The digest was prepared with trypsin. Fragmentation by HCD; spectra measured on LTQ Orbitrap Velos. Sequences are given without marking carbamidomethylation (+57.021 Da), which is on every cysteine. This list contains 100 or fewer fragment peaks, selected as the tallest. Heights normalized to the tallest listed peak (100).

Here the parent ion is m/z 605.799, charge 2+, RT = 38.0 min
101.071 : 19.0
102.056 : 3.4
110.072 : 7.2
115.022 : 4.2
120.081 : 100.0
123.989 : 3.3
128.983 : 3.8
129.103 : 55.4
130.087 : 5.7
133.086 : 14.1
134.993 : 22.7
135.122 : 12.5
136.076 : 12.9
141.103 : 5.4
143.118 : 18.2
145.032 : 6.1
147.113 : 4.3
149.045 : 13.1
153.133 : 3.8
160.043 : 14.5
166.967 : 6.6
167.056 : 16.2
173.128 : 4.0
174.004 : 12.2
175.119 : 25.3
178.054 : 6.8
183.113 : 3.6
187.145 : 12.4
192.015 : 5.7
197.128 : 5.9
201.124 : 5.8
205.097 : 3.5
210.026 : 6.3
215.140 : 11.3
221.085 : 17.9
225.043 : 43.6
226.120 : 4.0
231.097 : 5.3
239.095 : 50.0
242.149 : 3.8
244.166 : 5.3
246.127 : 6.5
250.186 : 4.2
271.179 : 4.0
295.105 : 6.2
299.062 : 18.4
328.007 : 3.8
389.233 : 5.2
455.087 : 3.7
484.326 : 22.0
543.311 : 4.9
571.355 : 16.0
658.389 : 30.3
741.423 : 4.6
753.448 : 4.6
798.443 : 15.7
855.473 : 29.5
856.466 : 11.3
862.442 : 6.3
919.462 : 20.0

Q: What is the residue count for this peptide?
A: Length: 12 residues.

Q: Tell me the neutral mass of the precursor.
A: Neutral mass: 1209.583 Da; formula: (m/z − 1.00728) × 2.

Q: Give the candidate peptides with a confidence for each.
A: SGFGGM[+15.9949]SSPVIR (0.99)

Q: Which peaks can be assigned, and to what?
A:
| m/z | ion |
|---|---|
| 120.081 | imm(F) |
| 658.389 | y6 |
| 855.473 | y9-CH4SO |
| 175.119 | y1 |
| 484.326 | y4 |
| 919.462 | y9 |
| 571.355 | y5 |
| 798.443 | y8-CH4SO |
| 862.442 | y8 |
| 741.423 | y7-CH4SO |
| 271.179 | y2-NH3 |

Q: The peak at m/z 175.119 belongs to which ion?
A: Ion y1 is the peak at m/z 175.119: the last residue (R), charge 1+.

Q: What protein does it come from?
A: Nuclear pore complex protein Nup107 (Nup107, Q8BH74), residues 4 to 15.

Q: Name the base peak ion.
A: m/z 120.081 corresponds to imm(F), i.e. the immonium ion of phenylalanine.